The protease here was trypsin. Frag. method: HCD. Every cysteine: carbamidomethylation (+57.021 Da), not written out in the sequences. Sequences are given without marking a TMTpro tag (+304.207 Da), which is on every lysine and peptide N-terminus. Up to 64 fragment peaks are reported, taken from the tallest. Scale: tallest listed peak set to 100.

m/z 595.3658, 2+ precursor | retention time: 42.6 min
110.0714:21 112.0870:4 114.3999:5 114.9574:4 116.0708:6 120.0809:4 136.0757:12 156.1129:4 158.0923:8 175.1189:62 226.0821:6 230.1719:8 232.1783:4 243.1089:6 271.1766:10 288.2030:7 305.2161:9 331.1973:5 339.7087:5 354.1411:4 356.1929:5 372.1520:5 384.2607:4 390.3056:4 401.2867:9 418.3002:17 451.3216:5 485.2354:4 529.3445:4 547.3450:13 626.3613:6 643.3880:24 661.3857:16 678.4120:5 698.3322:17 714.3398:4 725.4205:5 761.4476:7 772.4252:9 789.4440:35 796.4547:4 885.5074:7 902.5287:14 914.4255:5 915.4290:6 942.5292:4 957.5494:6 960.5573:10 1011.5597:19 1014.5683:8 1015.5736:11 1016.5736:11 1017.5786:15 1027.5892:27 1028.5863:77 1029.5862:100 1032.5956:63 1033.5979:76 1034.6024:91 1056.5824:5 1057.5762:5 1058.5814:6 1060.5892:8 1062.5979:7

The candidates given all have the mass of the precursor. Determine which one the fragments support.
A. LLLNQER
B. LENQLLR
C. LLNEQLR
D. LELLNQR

B (LENQLLR). Matched b and y ion counts: 3 for A, 11 for B, 5 for C and 5 for D.

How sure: 99%
Assignments:
* 175.1189 = y1
* 288.2030 = y2
* 401.2867 = y3
* 529.3445 = y4
* 643.3880 = y5
* 772.4252 = y6
* 418.3002 = b1
* 547.3450 = b2
* 661.3857 = b3
* 789.4440 = b4
* 902.5287 = b5
* 158.0923 = y1-NH3
* 271.1766 = y2-NH3
* 384.2607 = y3-NH3
* 626.3613 = y5-NH3
* 885.5074 = b5-NH3
* 390.3056 = a1
* 761.4476 = a4
* 354.1411 = ENQ-H2O internal
* 356.1929 = NQL internal
* 372.1520 = ENQ internal
* 485.2354 = ENQL internal
* 112.0870 = imm. R-NH3
* 305.2161 = intact tag